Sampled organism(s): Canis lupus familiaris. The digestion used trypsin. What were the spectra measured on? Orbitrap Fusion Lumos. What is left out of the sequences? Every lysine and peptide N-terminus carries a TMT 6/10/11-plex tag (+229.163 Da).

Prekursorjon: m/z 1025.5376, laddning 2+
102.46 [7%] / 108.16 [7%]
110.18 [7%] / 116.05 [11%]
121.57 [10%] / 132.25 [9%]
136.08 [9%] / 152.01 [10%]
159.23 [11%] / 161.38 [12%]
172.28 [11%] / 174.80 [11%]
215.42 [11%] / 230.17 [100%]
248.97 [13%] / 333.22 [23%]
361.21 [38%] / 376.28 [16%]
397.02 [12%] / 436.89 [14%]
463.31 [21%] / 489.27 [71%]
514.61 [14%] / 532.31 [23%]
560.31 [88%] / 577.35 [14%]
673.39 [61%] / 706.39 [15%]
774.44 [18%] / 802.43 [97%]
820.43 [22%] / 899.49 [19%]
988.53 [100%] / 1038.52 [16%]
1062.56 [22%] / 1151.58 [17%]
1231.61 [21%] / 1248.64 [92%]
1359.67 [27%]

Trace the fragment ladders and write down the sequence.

Precursor record: m/z 1025.5376 | charge 2+ | neutral mass 2049.061 Da.

y series, C-terminal end first, starting from the mass of water plus a proton (19.018):
y1 376.28: +357.26 = K(+229.16)
y2 463.31: +87.03 = S
y3 577.35: +114.04 = N
y4 706.39: +129.04 = E
y5 820.43: +114.04 = N
y7 988.53: +168.10 = possibly A + P
y8 1151.58: +163.05 = Y
y9 1248.64: +97.06 = P
The last y ion falls 801.43 short of MH+, which corresponds to residues not identified by this step

b series read N-terminus first; origin at a proton (1.007):
b1 361.21: +360.20 = M with the terminal +229.16
b2 489.27: +128.06 = Q
b3 560.31: +71.04 = A
b4 673.39: +113.08 = L/I
b5 802.43: +129.04 = E
b6 899.49: +97.06 = P
b7 1062.56: +163.07 = Y

Reading, N- to C-terminus: MQALEPY<gap 168.10>NENSK (unresolved stretches are given as masses). Each L may be isoleucine.

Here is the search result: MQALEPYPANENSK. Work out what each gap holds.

PA accounts for the 168.10 gap (calc. 168.090).
The peptide's calculated mass is 2049.061 Da.

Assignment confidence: 99%
Ion assignments: y1 at 376.28, y2 at 463.31, y3 at 577.35, y4 at 706.39, y5 at 820.43, y7 at 988.53, y8 at 1151.58, y9 at 1248.64, b1 at 361.21, b2 at 489.27, b3 at 560.31, b4 at 673.39, b5 at 802.43, b6 at 899.49, b7 at 1062.56, y9-NH3 at 1231.61, y10-H2O at 1359.67, a1 at 333.22, a3 at 532.31, a5 at 774.44, imm Y at 136.08, whole tag at 230.17